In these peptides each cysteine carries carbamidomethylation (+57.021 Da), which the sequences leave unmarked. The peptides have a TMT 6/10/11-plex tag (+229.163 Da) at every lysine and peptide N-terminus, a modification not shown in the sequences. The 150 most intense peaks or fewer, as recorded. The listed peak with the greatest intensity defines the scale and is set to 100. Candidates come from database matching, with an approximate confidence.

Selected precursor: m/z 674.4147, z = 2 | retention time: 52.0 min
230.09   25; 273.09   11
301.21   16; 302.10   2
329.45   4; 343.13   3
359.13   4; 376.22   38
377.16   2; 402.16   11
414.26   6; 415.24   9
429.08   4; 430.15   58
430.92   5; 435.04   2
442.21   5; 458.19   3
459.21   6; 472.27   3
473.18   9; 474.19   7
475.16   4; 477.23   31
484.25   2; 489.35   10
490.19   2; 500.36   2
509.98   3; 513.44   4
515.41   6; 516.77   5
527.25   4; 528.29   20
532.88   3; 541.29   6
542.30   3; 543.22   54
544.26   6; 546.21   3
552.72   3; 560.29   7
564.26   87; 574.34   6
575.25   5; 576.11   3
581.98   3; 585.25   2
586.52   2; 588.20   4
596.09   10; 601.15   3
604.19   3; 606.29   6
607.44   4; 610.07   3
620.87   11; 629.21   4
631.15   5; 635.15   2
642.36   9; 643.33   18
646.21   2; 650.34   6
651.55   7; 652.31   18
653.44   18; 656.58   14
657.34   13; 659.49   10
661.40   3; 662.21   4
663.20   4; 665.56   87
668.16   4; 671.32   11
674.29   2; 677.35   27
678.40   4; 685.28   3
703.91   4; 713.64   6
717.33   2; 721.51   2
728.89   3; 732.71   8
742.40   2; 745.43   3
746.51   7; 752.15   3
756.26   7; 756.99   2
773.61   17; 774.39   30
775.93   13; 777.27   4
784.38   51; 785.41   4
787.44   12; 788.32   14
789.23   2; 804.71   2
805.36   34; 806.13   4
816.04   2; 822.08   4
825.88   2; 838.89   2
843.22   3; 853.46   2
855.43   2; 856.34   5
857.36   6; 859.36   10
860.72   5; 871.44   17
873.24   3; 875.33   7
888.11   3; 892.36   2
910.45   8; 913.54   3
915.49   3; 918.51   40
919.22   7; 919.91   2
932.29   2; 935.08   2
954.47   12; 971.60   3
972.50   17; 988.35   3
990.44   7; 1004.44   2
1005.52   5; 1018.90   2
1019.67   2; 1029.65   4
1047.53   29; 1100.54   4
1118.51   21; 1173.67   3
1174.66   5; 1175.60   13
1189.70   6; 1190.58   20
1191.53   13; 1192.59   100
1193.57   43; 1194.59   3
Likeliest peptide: AELQISTK
ID confidence: 99%
Lower-ranked matches: none in contention
Formula: C54[13C]8H108N12[15N]2O18
Calculated monoisotopic mass: 1346.8175 Da
Matched intensity: 45%
Backbone bonds with an ion: 7 of 7
Precursor neutral mass: 1346.815 Da
Stretches of unproven order: none
Peak assignments: 273.09 a1, 301.21 b1, 359.13 y1-NH3, 376.22 y1, 377.16 y1 isotope, 402.16 a2, 430.15 b2, 459.21 y2-H2O, 477.23 y2, 543.22 b3, 544.26 b3 isotope, 546.21 y3-H2O, 564.26 y3, 643.33 a4, 665.56 p-H2O 2+, 671.32 b4, 677.35 y4, 678.40 y4 isotope, 784.38 b5, 785.41 b5 isotope, 787.44 y5-H2O, 805.36 y5, 853.46 b6-H2O, 871.44 b6, 918.51 y6, 954.47 b7-H2O, 972.50 b7, 1047.53 y7

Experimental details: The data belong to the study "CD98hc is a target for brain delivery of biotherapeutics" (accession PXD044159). Biological source: Homo sapiens. The peptides result from digestion with trypsin. Instrument: Orbitrap Fusion (fragmentation by CID). Fragment tolerance: 0.5 m/z.